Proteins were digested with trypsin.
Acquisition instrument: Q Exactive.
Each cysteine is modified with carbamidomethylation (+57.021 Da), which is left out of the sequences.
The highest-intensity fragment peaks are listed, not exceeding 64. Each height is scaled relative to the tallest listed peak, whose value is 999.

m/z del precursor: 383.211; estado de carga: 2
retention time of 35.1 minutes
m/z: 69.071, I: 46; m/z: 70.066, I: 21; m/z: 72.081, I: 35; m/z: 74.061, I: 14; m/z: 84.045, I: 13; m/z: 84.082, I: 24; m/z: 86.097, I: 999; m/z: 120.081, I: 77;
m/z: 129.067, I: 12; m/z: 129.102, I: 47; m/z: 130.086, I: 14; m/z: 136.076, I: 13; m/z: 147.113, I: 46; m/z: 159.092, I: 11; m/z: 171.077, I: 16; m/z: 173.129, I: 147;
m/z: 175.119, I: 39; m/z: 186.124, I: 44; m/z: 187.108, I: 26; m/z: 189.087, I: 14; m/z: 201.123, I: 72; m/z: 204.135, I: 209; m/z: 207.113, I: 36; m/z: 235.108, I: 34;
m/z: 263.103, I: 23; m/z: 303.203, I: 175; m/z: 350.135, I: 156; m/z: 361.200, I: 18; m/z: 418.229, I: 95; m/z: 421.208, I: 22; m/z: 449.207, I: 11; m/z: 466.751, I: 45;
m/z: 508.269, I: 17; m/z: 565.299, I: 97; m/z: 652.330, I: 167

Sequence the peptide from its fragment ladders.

Neutral precursor mass: 764.407 Da, from m/z 383.211 at charge 2+.

For the y series, read from the C-terminus and start from water plus a proton (19.018):
y1 147.113: +128.095 = K
y2 204.135: +57.022 = G
y3 303.203: +99.068 = V
y4 418.229: +115.026 = D
y5 565.299: +147.070 = F
y6 652.330: +87.031 = S
From the final y ion to the whole peptide (MH+): 113.08 = L/I

The peptide matched here is ISFDVGK; its mass is calculated as 764.407 Da. Note that the steps do not separate L from I.

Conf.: 99%
Identified fragments: y1+ = 147.113, y2+ = 204.135, y3+ = 303.203, y4+ = 418.229, y5+ = 565.299, y6+ = 652.330, b2+ = 201.123, y1-H2O+ = 129.102, y1-NH3+ = 130.086, y2-H2O+ = 186.124, y2-NH3+ = 187.108, a2+ = 173.129, internal SF-CO = 207.113, internal SF = 235.108, internal FD = 263.103, internal SFD = 350.135, internal SFDV = 449.207, imm(V) = 72.081, imm(K-NH3) = 84.082, imm(L/I) = 86.097, imm(F) = 120.081